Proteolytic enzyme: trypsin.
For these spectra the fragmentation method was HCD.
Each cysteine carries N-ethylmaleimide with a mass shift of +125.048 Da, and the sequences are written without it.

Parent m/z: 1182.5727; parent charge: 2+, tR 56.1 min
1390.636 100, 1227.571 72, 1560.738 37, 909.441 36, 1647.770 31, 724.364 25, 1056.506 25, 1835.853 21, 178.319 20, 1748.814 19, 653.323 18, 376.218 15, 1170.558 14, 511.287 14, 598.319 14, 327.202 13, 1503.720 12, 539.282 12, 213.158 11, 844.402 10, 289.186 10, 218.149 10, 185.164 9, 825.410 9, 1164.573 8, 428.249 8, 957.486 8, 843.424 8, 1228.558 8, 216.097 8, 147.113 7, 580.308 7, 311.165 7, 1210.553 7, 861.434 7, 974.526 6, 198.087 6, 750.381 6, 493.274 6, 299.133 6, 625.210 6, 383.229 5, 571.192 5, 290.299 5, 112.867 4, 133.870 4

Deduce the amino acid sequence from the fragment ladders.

For the precursor at m/z 1182.5727 in charge state 2+, the neutral mass is 2363.131 Da.

Reading from the C-terminal end, the y series starts at water plus a proton (19.018):
y1 147.113: +128.095 = K
y2 218.149: +71.036 = A
y3 289.186: +71.037 = A
y4 376.218: +87.032 = S
y5 539.282: +163.064 = Y
y6 653.323: +114.041 = N
y7 724.364: +71.041 = A
y9 909.441: +185.077 = a gap that fits A + N, or G + Q (order open)
y10 1056.506: +147.065 = F
y11 1170.558: +114.052 = N
y12 1227.571: +57.013 = G
y13 1390.636: +163.065 = Y
y14 1503.720: +113.084 = L/I
y15 1560.738: +57.018 = G
y16 1647.770: +87.032 = S
y17 1748.814: +101.044 = T
y18 1835.853: +87.039 = S
Beyond the last y ion, up to the whole peptide (MH+): 528.29 = residues not identified by this step

Stepping through the b ions from the N-terminus, beginning from a proton (1.007):
b2 213.158: +212.151 = a gap that fits L/I + V (order open)
b3 327.202: +114.044 = N
b4 428.249: +101.047 = T
b ion 861.434: +433.185 = residues not identified by this step

Given the precursor mass, the b ion at 428.249 and the y ion at 1835.853 break bonds that are 101.04 apart: T

From these steps alone: {212.151}NTTSTSGLYGNF{185.077}ANYSAAK. L = Leu or Ile.

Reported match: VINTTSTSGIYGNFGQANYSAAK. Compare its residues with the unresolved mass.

VI weighs 212.152, for the gap of 212.151.
GQ weighs 185.080, for the gap of 185.077.
Peptide mass: 2363.139 Da (calculated).

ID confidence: almost certain
Interpreted peaks: 147.11: y1 | 218.15: y2 | 289.19: y3 | 376.22: y4 | 539.28: y5 | 653.32: y6 | 724.36: y7 | 909.44: y9 | 1056.51: y10 | 1170.56: y11 | 1227.57: y12 | 1390.64: y13 | 1503.72: y14 | 1560.74: y15 | 1647.77: y16 | 1748.81: y17 | 1835.85: y18 | 213.16: b2 | 327.20: b3 | 428.25: b4 | 861.43: b9 | 1210.55: y12-NH3 | 511.29: b5-H2O | 598.32: b6-H2O | 843.42: b9-H2O | 844.40: b9-NH3 | 957.49: b10-NH3 | 185.16: a2 | 198.09: internal NT-H2O | 216.10: internal NT